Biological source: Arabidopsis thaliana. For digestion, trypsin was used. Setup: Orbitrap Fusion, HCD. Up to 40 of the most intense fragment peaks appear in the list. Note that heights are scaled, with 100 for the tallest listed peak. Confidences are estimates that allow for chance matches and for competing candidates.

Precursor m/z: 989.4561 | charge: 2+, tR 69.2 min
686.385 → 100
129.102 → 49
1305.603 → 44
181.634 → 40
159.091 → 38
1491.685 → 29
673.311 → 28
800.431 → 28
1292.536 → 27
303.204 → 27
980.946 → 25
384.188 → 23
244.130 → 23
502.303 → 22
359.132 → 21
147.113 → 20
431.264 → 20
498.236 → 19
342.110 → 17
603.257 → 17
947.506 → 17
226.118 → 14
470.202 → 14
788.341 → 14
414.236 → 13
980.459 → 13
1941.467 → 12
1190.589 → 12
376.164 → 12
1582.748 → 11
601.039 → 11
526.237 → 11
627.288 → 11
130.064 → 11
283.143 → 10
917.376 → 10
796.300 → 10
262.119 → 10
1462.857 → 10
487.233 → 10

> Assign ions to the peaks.
147.11 → y1 +K
303.20 → y3 +GV
431.26 → y4 +Q
502.30 → y5 +A
686.39 → y7 +PS
800.43 → y8 +N
947.51 → y9 +F
1190.59 → y11 +EN
1305.60 → y12 +D
1491.69 → y13 +W
359.13 → b3 +WGD
487.23 → b4 +K
673.31 → b5 +W
788.34 → b6 +D
917.38 → b7 +E
1292.54 → b10 +NFN
129.10 → y1-H2O
414.24 → y4-NH3
470.20 → b4-NH3
980.46 → prec-H2O^2
980.95 → prec-NH3^2
244.13 → int(DK)
262.12 → int(NF)
376.16 → int(NFN)
384.19 → int(PSAQ)
159.09 → imm. W

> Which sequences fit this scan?
WGDKWDENFNPSAQGVK
Posterior probability: 0.99
Other contenders: nothing close

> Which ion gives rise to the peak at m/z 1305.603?
The ion observed at m/z 1305.603 is y12. It represents the last 12 residues (DENFNPSAQGVK), charge 1+.

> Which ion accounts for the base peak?
m/z: 686.385 | Ion: y7 | Description: the last 7 residues (PSAQGVK), charge 1+

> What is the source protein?
Protein LIKE EARLY STARVATION, chloroplastic (LESV, Q5EAH9), residues 484 to 500; it is shared, with other genes numbering 3.

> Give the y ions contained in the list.
y1, y3, y4, y5, y7, y8, y9, y11, y12 and y13.